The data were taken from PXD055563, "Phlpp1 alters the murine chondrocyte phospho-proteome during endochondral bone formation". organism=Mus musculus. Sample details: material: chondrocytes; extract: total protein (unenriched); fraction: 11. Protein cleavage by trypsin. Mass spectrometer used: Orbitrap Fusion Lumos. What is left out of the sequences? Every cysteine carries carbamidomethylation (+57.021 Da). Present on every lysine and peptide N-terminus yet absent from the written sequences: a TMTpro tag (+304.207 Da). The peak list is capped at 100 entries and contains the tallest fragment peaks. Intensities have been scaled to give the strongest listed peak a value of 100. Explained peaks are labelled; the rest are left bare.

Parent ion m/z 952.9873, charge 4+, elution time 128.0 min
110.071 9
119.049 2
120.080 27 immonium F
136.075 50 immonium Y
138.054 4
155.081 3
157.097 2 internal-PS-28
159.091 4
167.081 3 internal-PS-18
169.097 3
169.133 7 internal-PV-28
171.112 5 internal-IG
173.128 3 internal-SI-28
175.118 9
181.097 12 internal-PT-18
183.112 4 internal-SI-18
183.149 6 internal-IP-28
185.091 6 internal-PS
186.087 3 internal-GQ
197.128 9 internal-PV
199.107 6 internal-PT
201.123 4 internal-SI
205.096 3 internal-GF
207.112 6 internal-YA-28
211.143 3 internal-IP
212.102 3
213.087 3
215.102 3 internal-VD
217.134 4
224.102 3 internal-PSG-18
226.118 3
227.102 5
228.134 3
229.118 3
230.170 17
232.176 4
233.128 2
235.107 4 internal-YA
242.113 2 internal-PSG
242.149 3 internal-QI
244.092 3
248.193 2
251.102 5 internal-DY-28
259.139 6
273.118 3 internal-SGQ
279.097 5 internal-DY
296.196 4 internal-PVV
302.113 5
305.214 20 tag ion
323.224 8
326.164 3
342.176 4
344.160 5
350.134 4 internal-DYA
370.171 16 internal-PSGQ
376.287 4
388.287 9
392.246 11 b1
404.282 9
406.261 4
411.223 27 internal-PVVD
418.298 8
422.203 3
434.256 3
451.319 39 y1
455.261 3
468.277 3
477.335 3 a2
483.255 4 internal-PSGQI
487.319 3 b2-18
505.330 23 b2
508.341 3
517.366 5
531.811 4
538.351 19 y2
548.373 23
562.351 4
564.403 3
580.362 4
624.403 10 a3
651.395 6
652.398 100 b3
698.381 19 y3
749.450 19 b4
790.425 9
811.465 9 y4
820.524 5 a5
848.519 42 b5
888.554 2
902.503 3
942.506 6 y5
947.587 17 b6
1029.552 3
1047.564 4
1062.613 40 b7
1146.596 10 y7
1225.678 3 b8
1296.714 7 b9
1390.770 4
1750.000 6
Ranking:
* SLFPVVDYAYCSIPTYPSGQIGFMLCSK, probability 0.99
Modifications: only the fixed ones
Calculated mass: 3807.9211 Da
Share of listed intensity explained: 73%
Protein's organism: Mus musculus